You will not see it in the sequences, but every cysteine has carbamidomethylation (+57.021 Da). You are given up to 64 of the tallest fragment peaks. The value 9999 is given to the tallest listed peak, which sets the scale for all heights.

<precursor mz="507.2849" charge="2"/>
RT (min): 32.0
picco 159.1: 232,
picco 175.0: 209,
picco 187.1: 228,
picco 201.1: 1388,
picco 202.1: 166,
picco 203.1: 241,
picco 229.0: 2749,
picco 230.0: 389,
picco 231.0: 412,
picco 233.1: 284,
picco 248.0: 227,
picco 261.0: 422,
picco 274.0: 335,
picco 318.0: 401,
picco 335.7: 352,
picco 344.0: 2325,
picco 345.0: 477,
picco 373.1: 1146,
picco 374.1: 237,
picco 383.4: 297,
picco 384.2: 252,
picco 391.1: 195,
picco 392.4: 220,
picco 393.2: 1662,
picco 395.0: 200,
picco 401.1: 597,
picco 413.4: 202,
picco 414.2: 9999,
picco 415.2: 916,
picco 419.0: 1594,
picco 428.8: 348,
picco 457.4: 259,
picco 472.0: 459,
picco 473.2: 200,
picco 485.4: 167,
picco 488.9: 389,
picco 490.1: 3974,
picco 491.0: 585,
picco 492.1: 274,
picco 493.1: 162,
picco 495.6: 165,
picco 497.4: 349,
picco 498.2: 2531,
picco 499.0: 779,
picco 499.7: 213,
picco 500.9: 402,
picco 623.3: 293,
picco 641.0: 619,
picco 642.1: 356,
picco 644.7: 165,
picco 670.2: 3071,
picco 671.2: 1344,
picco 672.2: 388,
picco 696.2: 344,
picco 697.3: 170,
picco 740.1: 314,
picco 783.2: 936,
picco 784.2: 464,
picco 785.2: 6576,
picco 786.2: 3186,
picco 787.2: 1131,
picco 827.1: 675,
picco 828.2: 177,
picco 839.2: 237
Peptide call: VEDPTVVVR - almost certain
Mods: none
Molecular formula: C44H76N12O15
Share of listed intensity explained: 48%
Cleavages seen: 6 of 8
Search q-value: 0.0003
Order not fixed by the main ion series: V1-E2, P4-T5
What each peak is:
y1	175.0
y2	274.0
y3	373.1
y4	472.0
y6	670.2
y7	785.2
y7²⁺	393.2
b2	229.0
b3	344.0
b6	641.0
b7	740.1
b8	839.2
a2	201.1
precursor-H2O²⁺	498.2
y3 13C	374.1
y4 13C	473.2
y6 13C	671.2
y7 13C	786.2

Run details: Proteolysis was carried out with trypsin. Fragmentation used: CID. Fragments were measured at unit resolution, so match them within 0.5 m/z.